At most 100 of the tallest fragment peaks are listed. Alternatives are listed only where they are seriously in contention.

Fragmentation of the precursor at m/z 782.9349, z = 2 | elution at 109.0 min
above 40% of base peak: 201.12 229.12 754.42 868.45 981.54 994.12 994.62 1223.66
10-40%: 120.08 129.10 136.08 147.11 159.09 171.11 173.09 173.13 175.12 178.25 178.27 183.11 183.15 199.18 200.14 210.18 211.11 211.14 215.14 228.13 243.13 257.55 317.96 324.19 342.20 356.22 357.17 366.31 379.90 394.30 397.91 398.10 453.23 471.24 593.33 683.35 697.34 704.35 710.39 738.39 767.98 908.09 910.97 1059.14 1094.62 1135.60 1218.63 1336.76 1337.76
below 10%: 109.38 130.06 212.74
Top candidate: EVIEILFQEGFLK 99%
Modified residues: none
Chemical formula: C75H117N15O21
Backbone bonds with an ion: 7 of 12
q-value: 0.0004
Neutral mass: 1563.855 Da
Stretches of unproven order: E1-V2, F7-Q8, E9-L12
Ion assignments: 120.08 is imm(F); 129.10 is y1-H2O; 147.11 is y1; 201.12 is a2; 211.11 is b2-H2O; 229.12 is b2; 324.19 is b3-H2O; 342.20 is b3; 356.22 is internal IEI; 453.23 is b4-H2O; 471.24 is b4; 593.33 is y5; 868.45 is y7; 981.54 is y8; 1094.62 is y9; 1223.66 is y10; 1336.76 is y11; 1337.76 is y11 isotope

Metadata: Conditions of this sample: organism: Saccharomyces cerevisiae. enzyme=trypsin. Fragmentation = HCD.